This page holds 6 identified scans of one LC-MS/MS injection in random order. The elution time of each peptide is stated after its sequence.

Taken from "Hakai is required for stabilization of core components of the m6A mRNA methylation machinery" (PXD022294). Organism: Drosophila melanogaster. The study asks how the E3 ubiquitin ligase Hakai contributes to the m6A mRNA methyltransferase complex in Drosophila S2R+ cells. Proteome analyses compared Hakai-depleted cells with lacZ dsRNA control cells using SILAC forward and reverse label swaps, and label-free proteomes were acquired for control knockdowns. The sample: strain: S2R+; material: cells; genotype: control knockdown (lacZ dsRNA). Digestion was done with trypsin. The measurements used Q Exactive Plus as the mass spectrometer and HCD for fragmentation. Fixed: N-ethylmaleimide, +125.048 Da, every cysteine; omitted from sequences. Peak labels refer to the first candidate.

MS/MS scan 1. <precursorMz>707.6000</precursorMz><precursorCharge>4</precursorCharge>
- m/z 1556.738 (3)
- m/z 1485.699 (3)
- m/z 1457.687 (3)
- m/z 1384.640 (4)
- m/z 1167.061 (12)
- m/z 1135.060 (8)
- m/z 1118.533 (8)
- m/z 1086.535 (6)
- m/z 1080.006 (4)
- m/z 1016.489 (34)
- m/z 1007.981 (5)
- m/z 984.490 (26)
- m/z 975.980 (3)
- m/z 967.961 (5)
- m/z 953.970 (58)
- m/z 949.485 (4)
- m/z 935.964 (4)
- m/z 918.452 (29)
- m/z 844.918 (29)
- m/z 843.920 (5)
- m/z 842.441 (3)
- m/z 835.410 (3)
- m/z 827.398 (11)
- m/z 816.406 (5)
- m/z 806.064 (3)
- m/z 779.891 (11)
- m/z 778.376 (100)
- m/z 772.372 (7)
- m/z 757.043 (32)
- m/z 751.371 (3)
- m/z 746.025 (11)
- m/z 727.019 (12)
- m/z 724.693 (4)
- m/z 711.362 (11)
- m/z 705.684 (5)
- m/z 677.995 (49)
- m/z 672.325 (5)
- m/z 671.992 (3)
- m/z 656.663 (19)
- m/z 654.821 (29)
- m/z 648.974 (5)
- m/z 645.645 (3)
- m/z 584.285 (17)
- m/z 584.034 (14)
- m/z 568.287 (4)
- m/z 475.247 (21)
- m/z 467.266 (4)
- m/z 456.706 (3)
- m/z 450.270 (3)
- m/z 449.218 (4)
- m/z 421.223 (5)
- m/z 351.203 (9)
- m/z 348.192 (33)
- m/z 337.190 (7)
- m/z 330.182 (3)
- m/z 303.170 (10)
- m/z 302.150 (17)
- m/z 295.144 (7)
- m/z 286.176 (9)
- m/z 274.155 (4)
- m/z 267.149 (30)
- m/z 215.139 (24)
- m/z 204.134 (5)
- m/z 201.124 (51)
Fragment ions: y5++ (337.190), y7 +FE (949.485), y7++ (475.247), y10++ +PFD (654.821), y11++ +L (711.362), y12++ +H (779.891), y13++ +Q (843.920), y15++ +TM[+15.9949] (967.961), y15+++ (645.645), y16++ +P (1016.489), y16+++ (677.995), y17+++ +F (727.019), y18++ +G (1118.533), y18+++ (746.025), y19++ +P (1167.061), y19+++ (778.376), y20+++ +F (827.398), b2 +TV (201.124), b3 +F (348.192), y13-NH3++ (835.410), y15-CH4SO++ (935.964), y16-CH4SO++ (984.490), y16-NH3++ (1007.981), y18-CH4SO++ (1086.535), y19-CH4SO++ (1135.060), b3-H2O (330.182), b13-H2O++ (751.371), int. FF-CO (267.149), int. FF (295.144), int. FPG (302.150), int. FFPG (449.218)
Sequences that fit:
1. TVFFPGFPTM[+15.9949]QHLPFDFELRNDR 99%
Retention time: 211.5 min

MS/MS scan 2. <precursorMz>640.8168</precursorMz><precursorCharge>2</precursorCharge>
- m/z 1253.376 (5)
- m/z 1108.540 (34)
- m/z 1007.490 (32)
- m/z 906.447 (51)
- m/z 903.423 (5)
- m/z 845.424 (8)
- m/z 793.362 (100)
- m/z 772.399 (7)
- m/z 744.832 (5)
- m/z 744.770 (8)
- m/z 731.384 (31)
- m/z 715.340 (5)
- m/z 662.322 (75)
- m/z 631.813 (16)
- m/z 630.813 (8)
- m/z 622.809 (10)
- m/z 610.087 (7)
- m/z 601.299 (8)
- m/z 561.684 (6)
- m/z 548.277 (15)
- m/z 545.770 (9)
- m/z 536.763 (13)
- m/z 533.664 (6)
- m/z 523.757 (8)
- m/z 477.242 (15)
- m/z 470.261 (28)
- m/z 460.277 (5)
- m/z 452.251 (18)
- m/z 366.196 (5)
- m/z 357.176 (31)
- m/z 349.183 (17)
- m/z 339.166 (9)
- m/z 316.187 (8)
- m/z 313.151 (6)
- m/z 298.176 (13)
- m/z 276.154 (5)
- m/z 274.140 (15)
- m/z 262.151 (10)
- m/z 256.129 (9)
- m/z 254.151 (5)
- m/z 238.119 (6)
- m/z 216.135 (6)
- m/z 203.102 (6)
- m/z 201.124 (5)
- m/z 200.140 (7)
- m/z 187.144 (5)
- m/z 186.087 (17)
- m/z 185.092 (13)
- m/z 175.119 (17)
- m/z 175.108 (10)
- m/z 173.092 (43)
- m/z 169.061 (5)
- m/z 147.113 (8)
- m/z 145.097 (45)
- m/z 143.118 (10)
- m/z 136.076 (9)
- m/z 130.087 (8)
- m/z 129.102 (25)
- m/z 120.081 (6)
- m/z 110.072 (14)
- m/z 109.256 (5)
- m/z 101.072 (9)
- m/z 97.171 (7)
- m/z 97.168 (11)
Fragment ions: y1 +R (175.119), y2 +S (262.151), y3 +S (349.183), y4 +Q (477.242), y5 +A (548.277), y6 +N (662.322), y7 +M (793.362), y8 +L (906.447), y9 +T (1007.490), y10 +T (1108.540), b2 +TA (173.092), b3 +T (274.140), y10-H2O++ (545.770), b3-H2O (256.129), b4-H2O (357.176), b5-H2O (470.261), b6-H2O (601.299), b7-H2O (715.340), a2 (145.097), p-H2O++ (631.813), int. TT-CO (175.108), int. TT-H2O (185.092), int. NA (186.087), int. TT (203.102), int. TTL-H2O (298.176), int. TTL (316.187), immonium Q (101.072)
Sequences that fit:
1. TATTLMNAQSSR 99%
Retention time: 57.5 min

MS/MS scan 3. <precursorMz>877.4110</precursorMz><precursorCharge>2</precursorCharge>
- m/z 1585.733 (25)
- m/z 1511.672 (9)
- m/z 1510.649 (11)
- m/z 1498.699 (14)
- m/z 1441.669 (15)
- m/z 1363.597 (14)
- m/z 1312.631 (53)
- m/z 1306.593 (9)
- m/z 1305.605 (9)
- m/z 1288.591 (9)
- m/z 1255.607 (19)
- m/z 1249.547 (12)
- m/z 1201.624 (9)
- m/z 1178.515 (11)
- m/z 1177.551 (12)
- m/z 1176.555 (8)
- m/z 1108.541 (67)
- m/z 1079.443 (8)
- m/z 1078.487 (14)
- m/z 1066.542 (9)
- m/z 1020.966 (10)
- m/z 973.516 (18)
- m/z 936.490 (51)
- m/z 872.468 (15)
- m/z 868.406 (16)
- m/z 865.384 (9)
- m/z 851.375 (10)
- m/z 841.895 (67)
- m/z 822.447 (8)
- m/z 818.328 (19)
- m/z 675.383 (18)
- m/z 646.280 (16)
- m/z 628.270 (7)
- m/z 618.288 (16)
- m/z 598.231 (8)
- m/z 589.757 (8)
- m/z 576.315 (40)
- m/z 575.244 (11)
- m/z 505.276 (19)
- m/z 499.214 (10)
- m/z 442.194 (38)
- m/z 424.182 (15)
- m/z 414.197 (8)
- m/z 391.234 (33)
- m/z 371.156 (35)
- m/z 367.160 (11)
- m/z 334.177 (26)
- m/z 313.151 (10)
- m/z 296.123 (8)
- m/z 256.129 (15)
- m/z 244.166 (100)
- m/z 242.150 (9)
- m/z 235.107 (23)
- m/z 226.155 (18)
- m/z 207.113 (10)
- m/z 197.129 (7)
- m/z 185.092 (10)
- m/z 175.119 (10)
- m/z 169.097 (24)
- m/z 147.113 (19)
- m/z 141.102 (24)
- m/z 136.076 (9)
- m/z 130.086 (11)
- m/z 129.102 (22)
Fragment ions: y1 +K (147.113), y2 +P (244.166), y3 +F (391.234), y4 +N (505.276), y5 +A (576.315), y6 +V (675.383), y7 +F (822.447), y9 +GG (936.490), y11 +GD (1108.541), y12 +F (1255.607), y13 +G (1312.631), y14 +E (1441.669), y15 +G (1498.699), y16 +S (1585.733), y17++ +P (841.895), b2 +AP (169.097), b3 +S (256.129), b4 +G (313.151), b5 +E (442.194), b6 +G (499.214), b7 +F (646.280), b9 +GD (818.328), b12 +GGF (1079.443), b13 +V (1178.515), b14 +A (1249.547), b15 +N (1363.597), b16 +F (1510.649), y1-H2O (129.102), y1-NH3 (130.086), y2-H2O (226.155), b5-H2O (424.182), b7-H2O (628.270), a2 (141.102), a5 (414.197), a7 (618.288), p-H2O++ (868.406), int. PS (185.092), int. PSGE (371.156), int. PSGEGF (575.244)
Sequences that fit:
1. APSGEGFGDGGFVANFPK 99%
Retention time: 159.5 min

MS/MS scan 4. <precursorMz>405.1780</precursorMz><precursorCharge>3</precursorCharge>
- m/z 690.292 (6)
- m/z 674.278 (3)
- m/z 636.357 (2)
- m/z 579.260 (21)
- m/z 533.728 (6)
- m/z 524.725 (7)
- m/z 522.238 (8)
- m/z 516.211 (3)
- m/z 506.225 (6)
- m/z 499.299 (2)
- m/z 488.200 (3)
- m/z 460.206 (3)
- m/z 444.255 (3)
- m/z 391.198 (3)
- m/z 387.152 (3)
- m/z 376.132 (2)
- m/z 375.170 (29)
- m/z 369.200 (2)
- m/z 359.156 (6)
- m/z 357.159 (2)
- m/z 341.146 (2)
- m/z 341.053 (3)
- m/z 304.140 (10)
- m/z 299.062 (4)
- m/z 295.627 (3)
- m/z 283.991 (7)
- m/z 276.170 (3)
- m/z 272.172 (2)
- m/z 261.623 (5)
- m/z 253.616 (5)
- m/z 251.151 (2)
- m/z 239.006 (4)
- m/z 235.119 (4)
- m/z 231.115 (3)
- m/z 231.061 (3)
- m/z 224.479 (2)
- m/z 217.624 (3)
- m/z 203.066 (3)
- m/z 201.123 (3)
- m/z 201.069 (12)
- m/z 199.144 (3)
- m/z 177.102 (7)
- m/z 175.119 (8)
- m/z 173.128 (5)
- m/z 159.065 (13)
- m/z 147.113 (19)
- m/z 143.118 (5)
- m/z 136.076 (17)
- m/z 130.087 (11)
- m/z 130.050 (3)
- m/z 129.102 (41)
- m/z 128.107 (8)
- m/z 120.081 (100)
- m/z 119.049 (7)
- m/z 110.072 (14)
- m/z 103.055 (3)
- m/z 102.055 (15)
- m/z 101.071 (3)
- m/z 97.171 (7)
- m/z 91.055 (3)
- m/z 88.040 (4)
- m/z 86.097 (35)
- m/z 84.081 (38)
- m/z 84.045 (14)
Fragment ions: y1 +K (147.113), y2 +C (375.170), y3 +F (522.238), y3++ (261.623), y4 +G (579.260), y8++ (533.728), b2 +FK (276.170), b3 +D (391.198), b4 +D (506.225), b4++ (253.616), y1-H2O (129.102), y1-NH3 (130.087), y2-H2O (357.159), y5-H2O (690.292), y8-H2O++ (524.725), b6-H2O (674.278), int. KDD (359.156), int. KDDE (488.200), immonium E-H2O (84.045), immonium K-NH3 (84.081), immonium D (88.040), immonium E (102.055), immonium F (120.081)
Sequences that fit:
1. FKDDEGFCK 99%
Retention time: 84.0 min

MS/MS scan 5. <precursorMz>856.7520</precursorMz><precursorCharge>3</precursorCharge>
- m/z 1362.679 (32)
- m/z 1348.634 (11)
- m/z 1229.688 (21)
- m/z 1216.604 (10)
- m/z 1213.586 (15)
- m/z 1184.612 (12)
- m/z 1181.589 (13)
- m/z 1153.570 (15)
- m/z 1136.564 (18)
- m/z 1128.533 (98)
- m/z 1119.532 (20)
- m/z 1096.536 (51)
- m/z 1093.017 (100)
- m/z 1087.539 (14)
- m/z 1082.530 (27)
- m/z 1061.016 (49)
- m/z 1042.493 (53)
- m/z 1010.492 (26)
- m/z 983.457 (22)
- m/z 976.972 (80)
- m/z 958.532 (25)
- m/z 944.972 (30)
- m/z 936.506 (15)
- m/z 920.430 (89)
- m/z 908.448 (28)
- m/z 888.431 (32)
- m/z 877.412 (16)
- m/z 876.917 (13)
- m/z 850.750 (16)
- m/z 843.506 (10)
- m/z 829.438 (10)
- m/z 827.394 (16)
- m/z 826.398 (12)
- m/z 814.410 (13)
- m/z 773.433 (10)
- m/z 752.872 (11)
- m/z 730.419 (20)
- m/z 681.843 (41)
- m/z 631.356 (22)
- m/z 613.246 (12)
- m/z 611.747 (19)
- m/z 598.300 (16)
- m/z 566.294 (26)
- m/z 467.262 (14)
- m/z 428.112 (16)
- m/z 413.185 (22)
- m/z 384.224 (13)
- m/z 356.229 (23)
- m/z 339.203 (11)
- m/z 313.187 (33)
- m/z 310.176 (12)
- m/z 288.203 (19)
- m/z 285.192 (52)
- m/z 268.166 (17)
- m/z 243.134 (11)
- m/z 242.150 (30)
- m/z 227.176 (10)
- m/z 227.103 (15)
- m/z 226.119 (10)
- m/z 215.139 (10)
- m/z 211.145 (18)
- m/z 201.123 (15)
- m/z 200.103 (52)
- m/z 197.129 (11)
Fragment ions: y4 (566.294), y7 +NID (908.448), y9 +ID (1136.564), y11 +PD (1348.634), y12++ +R (752.872), y13++ +M[+15.9949] (826.398), y14++ +T (876.917), y15++ +S (920.430), y16++ +I (976.972), y17++ +M (1042.493), y18++ +T (1093.017), y19++ +A (1128.533), y21++ +GL (1213.586), b3 +AAG (200.103), b4 +L (313.187), b5 +A (384.224), y9-NH3 (1119.532), y15-CH4SO++ (888.431), y16-CH4SO++ (944.972), y17-CH4SO++ (1010.492), y18-CH4SO++ (1061.016), y19-CH4SO++ (1096.536), y21-CH4SO++ (1181.589), b6-H2O (467.262), b7-H2O (598.300), a4 (285.192), a5 (356.229), p-H2O+++ (850.750), int. IS (201.123), int. AGL (242.150), y14++ M+1 (877.412)
Sequences that fit:
1. AAGLATMISTM[+15.9949]RPDIDNIDEYVR 99%
Retention time: 186.9 min

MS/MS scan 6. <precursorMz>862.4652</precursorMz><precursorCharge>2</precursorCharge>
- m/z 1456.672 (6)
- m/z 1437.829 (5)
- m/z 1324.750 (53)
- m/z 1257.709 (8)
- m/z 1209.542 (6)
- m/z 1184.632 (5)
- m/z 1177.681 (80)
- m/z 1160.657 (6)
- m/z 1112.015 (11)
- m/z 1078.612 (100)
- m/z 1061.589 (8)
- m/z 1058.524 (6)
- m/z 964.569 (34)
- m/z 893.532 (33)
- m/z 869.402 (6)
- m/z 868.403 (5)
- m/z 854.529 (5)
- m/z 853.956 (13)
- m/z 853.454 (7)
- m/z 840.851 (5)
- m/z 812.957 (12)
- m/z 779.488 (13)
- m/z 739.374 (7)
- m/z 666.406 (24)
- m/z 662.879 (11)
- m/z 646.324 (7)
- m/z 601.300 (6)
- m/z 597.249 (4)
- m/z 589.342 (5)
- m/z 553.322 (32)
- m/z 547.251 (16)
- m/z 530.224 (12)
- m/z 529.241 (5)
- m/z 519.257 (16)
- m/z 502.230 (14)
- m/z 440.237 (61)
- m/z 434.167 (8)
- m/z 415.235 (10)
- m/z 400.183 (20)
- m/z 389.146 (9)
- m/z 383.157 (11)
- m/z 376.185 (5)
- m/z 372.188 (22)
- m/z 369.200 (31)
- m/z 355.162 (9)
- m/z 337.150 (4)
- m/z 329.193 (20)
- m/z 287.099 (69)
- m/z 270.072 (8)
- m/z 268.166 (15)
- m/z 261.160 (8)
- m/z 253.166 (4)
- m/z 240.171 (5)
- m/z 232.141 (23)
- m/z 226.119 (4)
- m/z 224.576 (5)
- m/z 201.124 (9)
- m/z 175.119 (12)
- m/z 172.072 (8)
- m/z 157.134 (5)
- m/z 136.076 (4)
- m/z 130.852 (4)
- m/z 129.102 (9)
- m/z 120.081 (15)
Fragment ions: y1 +R (175.119), y2 +G (232.141), y3 +H (369.200), y4 +A (440.237), y5 +I (553.322), y6 +L (666.406), y7 +L (779.488), y8 +N (893.532), y9 +A (964.569), y10 +N (1078.612), y11 +V (1177.681), y11++ (589.342), y12 +F (1324.750), y12++ (662.879), y13 +L (1437.829), b2 +GN (172.072), b3 +D (287.099), b4 +L (400.183), b5 +F (547.251), b6 +V (646.324), b10 (1058.524), y10-NH3 (1061.589), y11-NH3 (1160.657), b3-NH3 (270.072), b4-NH3 (383.157), b5-H2O (529.241), b5-NH3 (530.224), a4 (372.188), a5 (519.257), p-H2O++ (853.454), p-NH3++ (853.956), int. LF (261.160), int. DLF (376.185), immonium F (120.081)
Sequences that fit:
1. GNDLFVNANLLIAHGR 99%
Retention time: 171.6 min